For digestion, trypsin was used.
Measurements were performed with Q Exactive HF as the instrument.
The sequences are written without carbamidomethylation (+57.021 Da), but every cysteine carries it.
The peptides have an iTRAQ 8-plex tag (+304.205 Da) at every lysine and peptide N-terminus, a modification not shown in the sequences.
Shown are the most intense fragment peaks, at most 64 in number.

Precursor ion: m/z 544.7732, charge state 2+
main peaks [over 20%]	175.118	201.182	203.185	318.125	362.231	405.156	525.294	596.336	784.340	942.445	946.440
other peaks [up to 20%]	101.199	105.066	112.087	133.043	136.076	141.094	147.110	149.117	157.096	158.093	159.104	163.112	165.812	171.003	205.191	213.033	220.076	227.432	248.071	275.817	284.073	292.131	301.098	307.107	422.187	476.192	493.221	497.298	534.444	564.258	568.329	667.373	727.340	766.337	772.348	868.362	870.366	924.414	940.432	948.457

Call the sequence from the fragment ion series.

The neutral mass of the precursor (m/z 544.7732, 2+) is 1087.532 Da.

The y ladder begins at 19.018 (water plus a proton) and is read from the C-terminus:
y1 175.118: +156.100 = R
y3 422.187: +247.069 = a gap that could be C(+57.02) + S
y4 493.221: +71.034 = A
y5 564.258: +71.037 = A
Going from the last y ion to the whole peptide (MH+): 524.28 = a gap that could be G + Y, after taking off the terminal +304.21

b ions in order from the N-terminus, measured from a proton (1.007):
b1 362.231: +361.224 = G with the terminal +304.21
b2 525.294: +163.063 = Y
b3 596.336: +71.042 = A
b4 667.373: +71.037 = A
Step from the final b ion to the whole peptide (MH+ - H2O): 403.16 = a stretch that the mass alone does not identify

From these steps alone: GYAA[247.069 Da]R.

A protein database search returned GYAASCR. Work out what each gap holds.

Gap 247.069 -> SC[Carbamidomethyl] (247.063)
Peptide mass: 1087.539 Da (calculated).

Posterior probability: 95%
Ion assignments: 112.09 -> R-17 immonium, 133.04 -> C(cam) immonium, 136.08 -> Y immonium, 158.09 -> y1-17, 175.12 -> y1, 318.13 -> y2-17, 362.23 -> b1, 405.16 -> y3-17, 422.19 -> y3, 476.19 -> y4-17, 493.22 -> y4, 497.30 -> a2, 525.29 -> b2, 564.26 -> y5, 568.33 -> a3, 596.34 -> b3, 667.37 -> b4